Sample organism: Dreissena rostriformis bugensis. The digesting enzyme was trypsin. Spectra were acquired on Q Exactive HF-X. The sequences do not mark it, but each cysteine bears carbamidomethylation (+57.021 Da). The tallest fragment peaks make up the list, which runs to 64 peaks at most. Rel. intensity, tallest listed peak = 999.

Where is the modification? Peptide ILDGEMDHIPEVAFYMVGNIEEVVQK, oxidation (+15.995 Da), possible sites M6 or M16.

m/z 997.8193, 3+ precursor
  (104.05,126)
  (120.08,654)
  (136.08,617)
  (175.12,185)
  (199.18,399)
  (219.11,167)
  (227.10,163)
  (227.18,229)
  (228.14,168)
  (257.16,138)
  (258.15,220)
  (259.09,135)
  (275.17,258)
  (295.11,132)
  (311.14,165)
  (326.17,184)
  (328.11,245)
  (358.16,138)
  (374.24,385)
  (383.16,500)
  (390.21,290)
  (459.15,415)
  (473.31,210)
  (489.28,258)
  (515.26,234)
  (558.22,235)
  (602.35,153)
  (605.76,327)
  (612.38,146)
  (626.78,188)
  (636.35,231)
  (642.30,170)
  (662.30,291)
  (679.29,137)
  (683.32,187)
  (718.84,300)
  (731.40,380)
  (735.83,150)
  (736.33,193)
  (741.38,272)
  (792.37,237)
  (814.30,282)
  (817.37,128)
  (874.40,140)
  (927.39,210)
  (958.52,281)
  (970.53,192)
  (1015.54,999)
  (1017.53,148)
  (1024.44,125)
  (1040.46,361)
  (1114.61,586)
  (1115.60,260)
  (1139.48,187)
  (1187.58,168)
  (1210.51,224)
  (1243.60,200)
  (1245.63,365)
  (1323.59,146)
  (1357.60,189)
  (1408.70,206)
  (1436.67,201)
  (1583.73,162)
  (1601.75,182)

b13²⁺ at 718.84, b9 at 1040.46 and y11 at 1245.63: consistent with M6, not with M16. The modification is placed on M6, which gives ILDGEM[+15.9949]DHIPEVAFYMVGNIEEVVQK.

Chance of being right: 99%
Peak identities:
1015.54,y9
120.08,immonium F
136.08,immonium Y
1114.61,y10
199.18,a2
374.24,y3
731.40,y6
1245.63,y11
1040.46,b9
718.84,b13²⁺
958.52,y8
275.17,y2
792.37,b14²⁺
227.18,b2
258.15,y2-NH3
927.39,b8
473.31,y4
1408.70,y12
1436.67,b13
683.32,b12²⁺
326.17,internal PEV
228.14,internal NI
219.11,internal AF
311.14,internal FY
227.10,internal PE
1583.73,b14
602.35,y5
257.16,y2-H2O
358.16,internal EEV
259.09,internal EE
295.11,internal YM
104.05,immonium M